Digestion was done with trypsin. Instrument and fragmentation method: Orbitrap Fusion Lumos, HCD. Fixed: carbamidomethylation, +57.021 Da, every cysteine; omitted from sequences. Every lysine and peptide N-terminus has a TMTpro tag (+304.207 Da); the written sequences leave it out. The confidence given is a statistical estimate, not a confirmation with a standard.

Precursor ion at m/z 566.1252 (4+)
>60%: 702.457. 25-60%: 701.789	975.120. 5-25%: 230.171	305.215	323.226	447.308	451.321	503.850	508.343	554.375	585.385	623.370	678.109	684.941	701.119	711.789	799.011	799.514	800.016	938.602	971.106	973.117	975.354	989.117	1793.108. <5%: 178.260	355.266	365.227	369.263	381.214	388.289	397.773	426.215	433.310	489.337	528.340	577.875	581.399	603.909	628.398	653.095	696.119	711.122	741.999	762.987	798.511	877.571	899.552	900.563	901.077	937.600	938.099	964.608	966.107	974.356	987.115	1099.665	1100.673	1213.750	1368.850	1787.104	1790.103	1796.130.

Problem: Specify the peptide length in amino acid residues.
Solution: A total of 10 residues.

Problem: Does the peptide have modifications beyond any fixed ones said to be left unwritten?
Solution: No modification to report.

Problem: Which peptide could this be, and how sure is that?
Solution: {"KGVITVKDGK": 0.99}

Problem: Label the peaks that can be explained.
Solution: 508.343 y2 | 447.308 b3++ | 623.370 y3 | 305.215 whole tag | 585.385 b8+++ | 503.850 b4++ | 451.321 y1 | 684.941 y7++ | 554.375 b5++ | 762.987 y9++ | 433.310 y1-H2O | 369.263 b1++ | 628.398 y6++ | 528.340 y4++ | 397.773 b2++ | 877.571 b8++ | 603.909 b6++ | 577.875 y5++

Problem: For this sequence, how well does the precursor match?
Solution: The mass error is +4.1 ppm, as the calculated m/z is 566.1229.

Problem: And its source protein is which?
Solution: 60 kDa heat shock protein, mitochondrial (Hspd1, P63038), residues 196 to 205.